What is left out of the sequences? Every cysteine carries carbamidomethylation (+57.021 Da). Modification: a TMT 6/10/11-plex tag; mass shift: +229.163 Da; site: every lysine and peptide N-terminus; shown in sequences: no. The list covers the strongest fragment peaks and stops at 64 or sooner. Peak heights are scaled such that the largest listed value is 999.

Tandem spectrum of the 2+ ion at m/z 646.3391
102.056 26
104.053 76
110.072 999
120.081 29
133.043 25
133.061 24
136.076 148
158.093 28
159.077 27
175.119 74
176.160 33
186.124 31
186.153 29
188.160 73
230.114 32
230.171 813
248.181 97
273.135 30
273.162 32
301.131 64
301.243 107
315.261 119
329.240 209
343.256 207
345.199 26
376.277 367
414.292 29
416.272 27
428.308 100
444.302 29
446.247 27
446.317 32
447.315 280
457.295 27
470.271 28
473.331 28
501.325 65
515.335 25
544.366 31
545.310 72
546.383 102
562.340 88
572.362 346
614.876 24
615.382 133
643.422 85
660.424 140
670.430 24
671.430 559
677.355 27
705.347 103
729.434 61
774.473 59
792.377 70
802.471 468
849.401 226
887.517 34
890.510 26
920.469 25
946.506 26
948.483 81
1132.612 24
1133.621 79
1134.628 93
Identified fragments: 133.06 = y1 | 343.26 = b1 | 444.30 = b2 | 501.33 = b3 | 572.36 = b4 | 671.43 = b5 | 802.47 = b6 | 470.27 = b7++ | 315.26 = a1 | 473.33 = a3 | 544.37 = a4 | 774.47 = a6 | 159.08 = TG internal | 230.11 = TGA internal | 273.14 = HY-CO internal | 301.13 = HY internal | 104.05 = imm M | 110.07 = imm H | 136.08 = imm Y | 230.17 = cleaved tag
Putative peptide: LTGAVMHYGN
ID confidence: 0.99
PTMs: only the fixed ones
Mass error: +3.3 ppm
Intensity explained: 56%
Neutral mass: 1290.664 Da

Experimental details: The specimen is from Homo sapiens. Experimental condition: run type: fraction series; material: synovial tissue; mixed groups: rheumatoid arthritis pools and osteoarthritis pools; extract: high pH reversed-phase peptide fraction. Protease for the digest: trypsin. Mass spectrometer: Q Exactive. Fragmentation method: HCD.